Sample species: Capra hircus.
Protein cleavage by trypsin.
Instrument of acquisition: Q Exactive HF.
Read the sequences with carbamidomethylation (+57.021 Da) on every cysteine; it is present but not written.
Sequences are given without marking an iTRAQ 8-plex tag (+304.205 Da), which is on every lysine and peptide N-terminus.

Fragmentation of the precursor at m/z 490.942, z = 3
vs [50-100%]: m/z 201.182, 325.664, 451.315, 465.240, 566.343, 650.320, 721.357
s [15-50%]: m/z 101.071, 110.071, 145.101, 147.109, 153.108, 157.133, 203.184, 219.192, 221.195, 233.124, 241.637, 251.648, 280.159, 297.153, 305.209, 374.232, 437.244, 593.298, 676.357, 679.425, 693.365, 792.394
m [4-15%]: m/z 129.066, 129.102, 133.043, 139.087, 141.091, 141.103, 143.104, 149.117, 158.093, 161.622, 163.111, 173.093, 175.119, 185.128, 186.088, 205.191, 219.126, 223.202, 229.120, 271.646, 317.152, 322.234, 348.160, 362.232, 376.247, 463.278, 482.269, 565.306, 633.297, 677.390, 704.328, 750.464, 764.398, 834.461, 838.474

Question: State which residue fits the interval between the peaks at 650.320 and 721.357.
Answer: The step is 71.037; alanine (A) has residue mass 71.037 and matches it.

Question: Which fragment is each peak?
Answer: y(1) = 451.315, y(2) = 566.343, y(3) = 679.425, y(4) = 750.464, b(1) = 465.240, b(2) = 593.298, b(3) = 650.320, b(4) = 721.357, b(5) = 792.394, b(3)-NH3 = 633.297, b(4)-NH3 = 704.328, a(1) = 437.244, a(2) = 565.306, a(4) = 693.365, a(5) = 764.398, imm. Q = 101.071, imm. C(cam) = 133.043, whole tag = 305.209

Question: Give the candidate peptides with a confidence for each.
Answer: CQGAALDK
Confidence in the match: high

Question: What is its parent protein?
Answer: Malate dehydrogenase (MDH1, A0A452EQW7), residues 111 to 118; it is shared, with other genes numbering 1.

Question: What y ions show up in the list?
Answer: y1, y2, y3 and y4.

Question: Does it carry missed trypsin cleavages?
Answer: No.

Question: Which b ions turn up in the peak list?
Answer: b1, b2, b3, b4 and b5.